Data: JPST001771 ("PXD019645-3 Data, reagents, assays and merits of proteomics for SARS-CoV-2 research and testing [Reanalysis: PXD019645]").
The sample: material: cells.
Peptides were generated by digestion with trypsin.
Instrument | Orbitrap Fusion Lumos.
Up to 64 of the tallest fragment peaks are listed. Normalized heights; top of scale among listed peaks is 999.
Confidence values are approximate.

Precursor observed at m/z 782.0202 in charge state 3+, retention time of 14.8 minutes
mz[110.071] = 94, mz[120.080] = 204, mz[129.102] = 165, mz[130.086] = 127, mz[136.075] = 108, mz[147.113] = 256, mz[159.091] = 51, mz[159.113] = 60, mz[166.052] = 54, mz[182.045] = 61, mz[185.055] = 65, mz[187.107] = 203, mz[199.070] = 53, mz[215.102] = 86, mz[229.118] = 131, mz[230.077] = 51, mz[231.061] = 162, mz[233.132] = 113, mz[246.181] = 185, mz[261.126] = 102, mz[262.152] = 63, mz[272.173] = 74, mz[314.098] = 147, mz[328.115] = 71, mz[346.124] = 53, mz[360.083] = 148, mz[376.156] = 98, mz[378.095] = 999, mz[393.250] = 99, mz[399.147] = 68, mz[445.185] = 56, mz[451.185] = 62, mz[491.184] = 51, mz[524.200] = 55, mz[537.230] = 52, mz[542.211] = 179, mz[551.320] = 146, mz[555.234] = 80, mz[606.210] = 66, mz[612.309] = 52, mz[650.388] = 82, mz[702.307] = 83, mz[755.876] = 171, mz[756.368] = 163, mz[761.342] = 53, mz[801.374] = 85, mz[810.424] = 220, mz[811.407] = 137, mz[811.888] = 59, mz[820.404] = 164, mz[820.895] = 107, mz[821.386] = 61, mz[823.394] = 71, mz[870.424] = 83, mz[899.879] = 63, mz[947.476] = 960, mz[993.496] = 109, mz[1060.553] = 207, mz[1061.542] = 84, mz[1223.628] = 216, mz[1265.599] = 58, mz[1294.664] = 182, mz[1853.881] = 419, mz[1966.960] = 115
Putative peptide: DDM(+15.99)LDVETDAYIHC(+57.02)VSAFVK (secure)
PTMs: oxidation on M3 and carbamidomethylation on C14 | Elemental formula: C101H154N24O36S2 | Monoisotopic mass: 2343.0399 Da | Error: -0.5 ppm | Intensity explained: 78% | Bonds covered: 16 of 19 | Stretches of unproven order: T8-D9, S16-A17
Fragment ions: 110.071 is H immonium, 120.080 is F immonium, 129.102 is y1-H2O, 130.086 is y1-NH3, 136.075 is Y immonium, 147.113 is y1, 159.113 is int(VS-CO), 187.107 is int(VS), 215.102 is int(DV), 229.118 is int(LD), 231.061 is b2, 233.132 is int(M(+15.99)L-CO), 246.181 is y2, 261.126 is int(M(+15.99)L), 314.098 is b3-CH4SO, 328.115 is int(ETD-H2O), 346.124 is int(ETD), 360.083 is b3-H2O, 376.156 is int(DM(+15.99)L), 378.095 is b3, 393.250 is y3, 451.185 is int(TDAY), 491.184 is b4, 542.211 is b5-CH4SO, 551.320 is y5, 606.210 is b5, 612.309 is y10^2+, 650.388 is y6, 755.876 is y13^2+, 810.424 is y7, 811.888 is y14-NH3^2+, 820.404 is y14^2+, 947.476 is y8, 1060.553 is y9, 1223.628 is y10, 1294.664 is y11, 1853.881 is y16, 1966.960 is y17